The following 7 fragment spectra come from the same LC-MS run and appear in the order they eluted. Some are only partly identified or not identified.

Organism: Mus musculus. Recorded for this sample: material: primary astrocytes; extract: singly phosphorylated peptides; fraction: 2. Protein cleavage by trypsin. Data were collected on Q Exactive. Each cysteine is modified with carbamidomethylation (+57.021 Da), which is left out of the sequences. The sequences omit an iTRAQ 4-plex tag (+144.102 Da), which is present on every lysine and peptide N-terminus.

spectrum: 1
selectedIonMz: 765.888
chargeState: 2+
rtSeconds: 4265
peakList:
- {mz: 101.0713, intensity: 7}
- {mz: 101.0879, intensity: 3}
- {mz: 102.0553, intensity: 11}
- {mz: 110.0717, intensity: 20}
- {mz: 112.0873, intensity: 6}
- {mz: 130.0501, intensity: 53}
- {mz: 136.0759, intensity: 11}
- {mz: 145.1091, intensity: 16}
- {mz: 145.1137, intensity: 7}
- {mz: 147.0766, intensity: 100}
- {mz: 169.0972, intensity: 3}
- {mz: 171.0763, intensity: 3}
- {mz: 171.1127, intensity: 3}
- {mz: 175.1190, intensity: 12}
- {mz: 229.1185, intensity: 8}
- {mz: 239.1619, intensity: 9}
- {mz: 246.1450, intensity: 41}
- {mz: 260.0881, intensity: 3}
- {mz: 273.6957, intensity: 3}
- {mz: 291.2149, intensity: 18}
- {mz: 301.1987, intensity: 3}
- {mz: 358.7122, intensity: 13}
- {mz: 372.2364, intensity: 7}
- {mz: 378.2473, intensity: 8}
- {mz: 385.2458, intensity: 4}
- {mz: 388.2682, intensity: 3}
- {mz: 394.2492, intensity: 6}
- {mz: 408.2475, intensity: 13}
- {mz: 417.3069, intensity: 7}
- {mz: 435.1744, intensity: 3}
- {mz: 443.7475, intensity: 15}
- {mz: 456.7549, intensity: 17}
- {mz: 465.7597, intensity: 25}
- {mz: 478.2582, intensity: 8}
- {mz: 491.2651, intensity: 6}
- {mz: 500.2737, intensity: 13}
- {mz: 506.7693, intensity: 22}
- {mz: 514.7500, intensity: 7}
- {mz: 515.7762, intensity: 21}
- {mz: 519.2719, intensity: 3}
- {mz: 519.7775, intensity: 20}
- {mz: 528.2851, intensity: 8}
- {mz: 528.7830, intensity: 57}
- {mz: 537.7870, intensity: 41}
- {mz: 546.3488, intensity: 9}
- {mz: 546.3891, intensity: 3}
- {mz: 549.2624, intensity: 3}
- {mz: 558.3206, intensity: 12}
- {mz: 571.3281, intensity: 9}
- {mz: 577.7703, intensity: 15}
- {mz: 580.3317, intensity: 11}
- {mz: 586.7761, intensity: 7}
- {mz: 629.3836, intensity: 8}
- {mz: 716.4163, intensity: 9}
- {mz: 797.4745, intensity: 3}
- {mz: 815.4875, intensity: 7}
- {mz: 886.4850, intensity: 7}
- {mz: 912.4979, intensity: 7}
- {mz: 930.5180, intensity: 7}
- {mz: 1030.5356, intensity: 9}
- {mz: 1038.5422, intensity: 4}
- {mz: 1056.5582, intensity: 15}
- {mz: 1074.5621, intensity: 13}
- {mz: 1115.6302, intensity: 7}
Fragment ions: nothing assigned
Putative IDs: no reliable match

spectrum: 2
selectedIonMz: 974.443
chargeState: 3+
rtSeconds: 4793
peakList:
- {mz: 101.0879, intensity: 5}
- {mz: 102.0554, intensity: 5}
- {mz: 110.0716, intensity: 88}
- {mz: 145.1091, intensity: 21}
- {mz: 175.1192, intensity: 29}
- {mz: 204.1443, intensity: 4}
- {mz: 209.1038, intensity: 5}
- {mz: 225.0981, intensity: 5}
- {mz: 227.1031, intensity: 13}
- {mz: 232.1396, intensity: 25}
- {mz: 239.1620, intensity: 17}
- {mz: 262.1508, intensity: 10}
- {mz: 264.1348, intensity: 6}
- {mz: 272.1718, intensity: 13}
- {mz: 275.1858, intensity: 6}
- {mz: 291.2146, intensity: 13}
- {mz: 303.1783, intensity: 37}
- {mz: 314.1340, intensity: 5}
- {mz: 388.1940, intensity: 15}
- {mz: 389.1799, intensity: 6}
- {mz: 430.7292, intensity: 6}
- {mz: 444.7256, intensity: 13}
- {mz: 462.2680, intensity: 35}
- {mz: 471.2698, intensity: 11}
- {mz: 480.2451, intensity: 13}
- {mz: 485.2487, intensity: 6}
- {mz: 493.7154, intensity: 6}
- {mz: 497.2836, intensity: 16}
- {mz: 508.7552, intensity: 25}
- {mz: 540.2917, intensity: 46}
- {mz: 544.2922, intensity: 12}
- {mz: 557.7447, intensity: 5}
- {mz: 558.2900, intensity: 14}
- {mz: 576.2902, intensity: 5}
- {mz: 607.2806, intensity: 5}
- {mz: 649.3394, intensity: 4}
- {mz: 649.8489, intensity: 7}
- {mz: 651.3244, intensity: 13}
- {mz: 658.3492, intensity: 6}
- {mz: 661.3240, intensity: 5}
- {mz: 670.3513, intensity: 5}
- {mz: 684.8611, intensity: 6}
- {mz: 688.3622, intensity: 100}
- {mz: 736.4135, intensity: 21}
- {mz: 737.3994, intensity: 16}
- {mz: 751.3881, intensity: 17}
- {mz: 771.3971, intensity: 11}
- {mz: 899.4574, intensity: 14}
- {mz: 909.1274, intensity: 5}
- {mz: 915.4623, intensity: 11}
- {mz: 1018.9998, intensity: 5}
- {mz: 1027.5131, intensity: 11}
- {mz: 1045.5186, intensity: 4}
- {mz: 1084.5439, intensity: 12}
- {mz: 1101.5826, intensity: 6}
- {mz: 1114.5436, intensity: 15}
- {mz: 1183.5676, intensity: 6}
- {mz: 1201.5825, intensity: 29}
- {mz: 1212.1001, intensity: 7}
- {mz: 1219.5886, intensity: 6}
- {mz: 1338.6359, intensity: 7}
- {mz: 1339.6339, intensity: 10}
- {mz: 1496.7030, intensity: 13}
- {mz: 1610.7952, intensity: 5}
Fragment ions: nothing assigned
Putative IDs: unidentified

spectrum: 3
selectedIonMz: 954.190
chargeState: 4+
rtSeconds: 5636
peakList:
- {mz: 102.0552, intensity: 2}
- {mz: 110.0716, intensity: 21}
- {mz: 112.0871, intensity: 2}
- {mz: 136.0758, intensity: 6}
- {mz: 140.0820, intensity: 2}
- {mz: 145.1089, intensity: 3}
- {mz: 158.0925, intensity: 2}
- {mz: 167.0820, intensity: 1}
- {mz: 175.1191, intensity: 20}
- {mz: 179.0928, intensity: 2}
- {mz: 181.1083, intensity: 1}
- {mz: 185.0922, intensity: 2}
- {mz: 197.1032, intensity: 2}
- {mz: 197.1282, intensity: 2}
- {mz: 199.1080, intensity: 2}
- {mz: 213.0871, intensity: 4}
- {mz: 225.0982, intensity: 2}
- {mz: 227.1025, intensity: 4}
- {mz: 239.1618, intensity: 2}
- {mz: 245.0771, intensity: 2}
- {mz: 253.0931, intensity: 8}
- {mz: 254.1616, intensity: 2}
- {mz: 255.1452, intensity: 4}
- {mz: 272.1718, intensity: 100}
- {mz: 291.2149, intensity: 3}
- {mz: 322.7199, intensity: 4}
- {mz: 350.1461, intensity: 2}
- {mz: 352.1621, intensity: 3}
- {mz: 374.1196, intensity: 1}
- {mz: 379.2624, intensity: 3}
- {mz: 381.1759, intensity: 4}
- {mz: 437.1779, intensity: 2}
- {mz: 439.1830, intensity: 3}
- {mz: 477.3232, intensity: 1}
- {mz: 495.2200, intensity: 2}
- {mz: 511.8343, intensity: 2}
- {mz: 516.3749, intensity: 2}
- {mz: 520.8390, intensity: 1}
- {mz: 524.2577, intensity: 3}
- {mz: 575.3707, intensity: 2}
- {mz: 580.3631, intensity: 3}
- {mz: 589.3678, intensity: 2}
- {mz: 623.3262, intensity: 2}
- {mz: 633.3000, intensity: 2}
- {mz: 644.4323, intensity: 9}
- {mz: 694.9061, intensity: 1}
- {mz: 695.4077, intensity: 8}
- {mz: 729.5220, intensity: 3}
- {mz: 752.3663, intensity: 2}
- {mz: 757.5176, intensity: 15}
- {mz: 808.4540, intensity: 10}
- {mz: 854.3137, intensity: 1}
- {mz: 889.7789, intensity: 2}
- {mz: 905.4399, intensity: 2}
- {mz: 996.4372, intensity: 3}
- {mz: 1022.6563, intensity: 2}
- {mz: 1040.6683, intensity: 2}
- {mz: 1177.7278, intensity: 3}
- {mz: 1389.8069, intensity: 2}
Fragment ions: nothing assigned
Putative IDs: none found

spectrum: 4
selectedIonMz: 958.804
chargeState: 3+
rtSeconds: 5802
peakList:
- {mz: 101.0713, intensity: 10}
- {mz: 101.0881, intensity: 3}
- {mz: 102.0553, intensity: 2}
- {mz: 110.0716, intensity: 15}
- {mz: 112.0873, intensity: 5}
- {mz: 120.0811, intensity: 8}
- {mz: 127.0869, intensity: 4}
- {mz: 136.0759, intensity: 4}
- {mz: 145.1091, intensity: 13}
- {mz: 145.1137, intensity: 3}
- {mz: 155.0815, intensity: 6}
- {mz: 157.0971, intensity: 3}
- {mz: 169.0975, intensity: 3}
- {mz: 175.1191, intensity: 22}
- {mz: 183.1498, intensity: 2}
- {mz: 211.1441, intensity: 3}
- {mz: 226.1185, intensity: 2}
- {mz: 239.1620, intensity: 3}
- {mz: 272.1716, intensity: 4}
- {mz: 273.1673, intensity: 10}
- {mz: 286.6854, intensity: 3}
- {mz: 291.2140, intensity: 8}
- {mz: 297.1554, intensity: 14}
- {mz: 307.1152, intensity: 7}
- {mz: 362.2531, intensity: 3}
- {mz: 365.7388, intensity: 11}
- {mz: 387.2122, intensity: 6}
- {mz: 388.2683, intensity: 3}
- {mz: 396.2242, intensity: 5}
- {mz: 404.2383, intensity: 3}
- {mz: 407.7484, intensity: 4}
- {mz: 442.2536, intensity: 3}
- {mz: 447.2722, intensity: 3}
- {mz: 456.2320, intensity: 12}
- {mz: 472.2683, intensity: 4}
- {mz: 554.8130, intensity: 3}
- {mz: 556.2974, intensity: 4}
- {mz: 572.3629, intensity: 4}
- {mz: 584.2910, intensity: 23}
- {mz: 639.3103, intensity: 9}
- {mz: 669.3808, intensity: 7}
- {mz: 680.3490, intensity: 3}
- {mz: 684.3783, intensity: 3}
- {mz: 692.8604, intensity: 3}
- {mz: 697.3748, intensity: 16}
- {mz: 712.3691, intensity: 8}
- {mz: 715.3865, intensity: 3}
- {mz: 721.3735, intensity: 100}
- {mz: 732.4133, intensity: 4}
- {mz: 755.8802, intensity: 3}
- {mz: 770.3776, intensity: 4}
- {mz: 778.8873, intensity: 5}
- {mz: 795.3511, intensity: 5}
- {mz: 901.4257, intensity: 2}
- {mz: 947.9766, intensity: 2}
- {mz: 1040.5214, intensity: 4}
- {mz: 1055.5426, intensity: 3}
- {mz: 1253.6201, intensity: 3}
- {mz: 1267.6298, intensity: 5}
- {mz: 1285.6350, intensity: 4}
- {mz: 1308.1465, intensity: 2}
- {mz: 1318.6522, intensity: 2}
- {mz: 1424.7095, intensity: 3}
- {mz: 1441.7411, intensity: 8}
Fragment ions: nothing assigned
Putative IDs: no peptide assigned

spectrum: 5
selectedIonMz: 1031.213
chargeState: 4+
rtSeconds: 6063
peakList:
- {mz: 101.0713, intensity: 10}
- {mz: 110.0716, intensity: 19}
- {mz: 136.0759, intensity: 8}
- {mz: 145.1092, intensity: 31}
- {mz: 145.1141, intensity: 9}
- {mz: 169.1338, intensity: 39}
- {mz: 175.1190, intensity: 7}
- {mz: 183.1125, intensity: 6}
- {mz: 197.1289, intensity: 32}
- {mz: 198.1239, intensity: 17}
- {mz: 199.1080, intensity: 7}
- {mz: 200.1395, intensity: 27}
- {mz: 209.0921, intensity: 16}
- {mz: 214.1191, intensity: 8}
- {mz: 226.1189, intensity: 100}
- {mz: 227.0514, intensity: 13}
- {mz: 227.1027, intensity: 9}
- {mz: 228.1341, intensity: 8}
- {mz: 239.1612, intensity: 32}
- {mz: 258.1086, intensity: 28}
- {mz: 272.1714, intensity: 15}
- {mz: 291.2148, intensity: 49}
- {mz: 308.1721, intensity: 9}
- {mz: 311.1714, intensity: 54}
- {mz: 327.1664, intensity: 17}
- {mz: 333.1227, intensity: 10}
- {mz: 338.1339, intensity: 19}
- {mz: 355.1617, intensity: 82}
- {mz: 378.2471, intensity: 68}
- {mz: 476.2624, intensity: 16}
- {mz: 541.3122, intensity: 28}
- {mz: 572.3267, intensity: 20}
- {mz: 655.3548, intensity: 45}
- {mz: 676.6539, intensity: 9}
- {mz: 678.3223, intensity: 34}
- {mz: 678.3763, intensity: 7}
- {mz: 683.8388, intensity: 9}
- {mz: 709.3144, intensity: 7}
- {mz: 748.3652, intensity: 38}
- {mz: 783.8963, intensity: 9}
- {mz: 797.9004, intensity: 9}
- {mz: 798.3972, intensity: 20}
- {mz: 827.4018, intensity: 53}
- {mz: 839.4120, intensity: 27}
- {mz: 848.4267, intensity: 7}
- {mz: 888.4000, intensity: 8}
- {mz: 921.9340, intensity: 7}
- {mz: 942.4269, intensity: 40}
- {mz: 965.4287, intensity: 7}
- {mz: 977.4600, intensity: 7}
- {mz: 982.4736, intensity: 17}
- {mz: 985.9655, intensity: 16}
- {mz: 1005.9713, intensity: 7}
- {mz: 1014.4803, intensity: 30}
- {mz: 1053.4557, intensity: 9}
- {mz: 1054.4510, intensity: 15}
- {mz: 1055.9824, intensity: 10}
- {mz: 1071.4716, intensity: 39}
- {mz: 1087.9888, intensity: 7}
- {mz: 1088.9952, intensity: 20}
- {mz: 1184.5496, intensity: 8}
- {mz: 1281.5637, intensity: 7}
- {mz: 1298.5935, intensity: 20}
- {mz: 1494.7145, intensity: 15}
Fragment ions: nothing assigned
Putative IDs: unidentified

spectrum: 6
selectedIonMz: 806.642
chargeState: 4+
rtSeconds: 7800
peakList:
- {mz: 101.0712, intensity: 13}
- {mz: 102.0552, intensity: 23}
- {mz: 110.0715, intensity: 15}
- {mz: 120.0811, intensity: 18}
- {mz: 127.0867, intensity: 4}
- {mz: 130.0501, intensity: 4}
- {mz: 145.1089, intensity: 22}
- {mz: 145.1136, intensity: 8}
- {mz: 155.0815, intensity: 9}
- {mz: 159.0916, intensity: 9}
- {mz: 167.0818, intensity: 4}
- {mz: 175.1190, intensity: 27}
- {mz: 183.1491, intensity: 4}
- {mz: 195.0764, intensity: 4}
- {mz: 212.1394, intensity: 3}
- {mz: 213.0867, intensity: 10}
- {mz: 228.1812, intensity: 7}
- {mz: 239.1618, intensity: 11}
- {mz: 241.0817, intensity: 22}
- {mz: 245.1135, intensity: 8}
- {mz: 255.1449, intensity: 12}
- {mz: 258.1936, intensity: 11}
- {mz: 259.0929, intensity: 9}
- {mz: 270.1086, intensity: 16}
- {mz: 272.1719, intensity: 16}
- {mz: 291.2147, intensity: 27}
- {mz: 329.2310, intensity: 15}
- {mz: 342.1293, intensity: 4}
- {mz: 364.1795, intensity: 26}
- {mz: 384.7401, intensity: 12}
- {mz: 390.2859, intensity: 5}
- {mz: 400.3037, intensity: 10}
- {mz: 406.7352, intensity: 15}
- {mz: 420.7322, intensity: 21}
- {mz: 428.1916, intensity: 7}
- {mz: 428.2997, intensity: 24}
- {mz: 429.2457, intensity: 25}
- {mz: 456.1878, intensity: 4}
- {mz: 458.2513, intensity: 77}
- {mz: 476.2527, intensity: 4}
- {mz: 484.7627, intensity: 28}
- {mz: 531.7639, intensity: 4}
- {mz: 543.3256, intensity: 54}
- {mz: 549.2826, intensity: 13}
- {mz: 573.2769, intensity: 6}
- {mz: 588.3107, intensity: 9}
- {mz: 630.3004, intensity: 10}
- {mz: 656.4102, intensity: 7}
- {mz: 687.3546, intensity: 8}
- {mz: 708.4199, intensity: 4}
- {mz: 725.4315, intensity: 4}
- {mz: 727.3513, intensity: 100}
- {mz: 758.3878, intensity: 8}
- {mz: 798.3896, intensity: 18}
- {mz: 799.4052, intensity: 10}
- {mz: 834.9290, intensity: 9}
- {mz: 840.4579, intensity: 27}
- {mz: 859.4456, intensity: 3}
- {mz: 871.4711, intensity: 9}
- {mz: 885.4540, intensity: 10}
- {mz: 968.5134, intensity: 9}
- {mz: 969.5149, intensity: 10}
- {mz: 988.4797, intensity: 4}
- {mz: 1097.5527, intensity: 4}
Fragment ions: nothing assigned
Putative IDs: no reliable match

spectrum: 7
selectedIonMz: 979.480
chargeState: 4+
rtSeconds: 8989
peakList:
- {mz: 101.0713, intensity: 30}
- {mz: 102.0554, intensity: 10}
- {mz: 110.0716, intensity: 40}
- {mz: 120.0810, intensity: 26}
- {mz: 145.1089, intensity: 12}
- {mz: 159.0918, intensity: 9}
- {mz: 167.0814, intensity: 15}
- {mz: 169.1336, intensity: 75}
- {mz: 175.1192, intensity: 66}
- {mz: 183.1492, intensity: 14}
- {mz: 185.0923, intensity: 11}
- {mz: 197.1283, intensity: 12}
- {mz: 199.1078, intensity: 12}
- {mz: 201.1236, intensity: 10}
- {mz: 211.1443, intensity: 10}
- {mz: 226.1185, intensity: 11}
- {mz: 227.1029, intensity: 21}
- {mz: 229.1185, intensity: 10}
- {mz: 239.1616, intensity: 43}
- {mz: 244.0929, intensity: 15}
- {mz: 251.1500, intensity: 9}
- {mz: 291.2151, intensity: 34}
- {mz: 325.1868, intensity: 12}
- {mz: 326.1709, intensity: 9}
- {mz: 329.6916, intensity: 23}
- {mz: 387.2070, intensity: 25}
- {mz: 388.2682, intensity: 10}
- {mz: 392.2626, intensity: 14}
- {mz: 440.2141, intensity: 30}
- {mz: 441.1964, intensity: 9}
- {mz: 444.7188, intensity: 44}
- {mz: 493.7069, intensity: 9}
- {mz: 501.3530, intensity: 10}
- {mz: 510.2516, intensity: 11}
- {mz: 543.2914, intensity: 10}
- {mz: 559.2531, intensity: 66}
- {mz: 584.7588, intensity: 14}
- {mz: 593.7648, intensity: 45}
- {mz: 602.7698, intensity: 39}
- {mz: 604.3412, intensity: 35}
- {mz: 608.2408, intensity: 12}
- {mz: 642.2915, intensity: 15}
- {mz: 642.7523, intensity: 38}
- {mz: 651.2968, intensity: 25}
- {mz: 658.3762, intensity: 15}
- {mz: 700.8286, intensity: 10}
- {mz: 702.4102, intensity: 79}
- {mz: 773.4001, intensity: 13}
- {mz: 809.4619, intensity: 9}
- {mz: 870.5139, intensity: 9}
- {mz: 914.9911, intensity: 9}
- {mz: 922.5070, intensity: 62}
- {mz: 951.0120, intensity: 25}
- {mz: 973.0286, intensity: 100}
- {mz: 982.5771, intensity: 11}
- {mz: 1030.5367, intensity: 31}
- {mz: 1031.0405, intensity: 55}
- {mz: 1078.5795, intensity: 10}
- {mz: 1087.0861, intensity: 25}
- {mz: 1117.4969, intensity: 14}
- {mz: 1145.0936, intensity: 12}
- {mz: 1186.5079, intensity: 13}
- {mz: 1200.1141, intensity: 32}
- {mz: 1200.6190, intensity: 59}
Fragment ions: nothing assigned
Putative IDs: no peptide assigned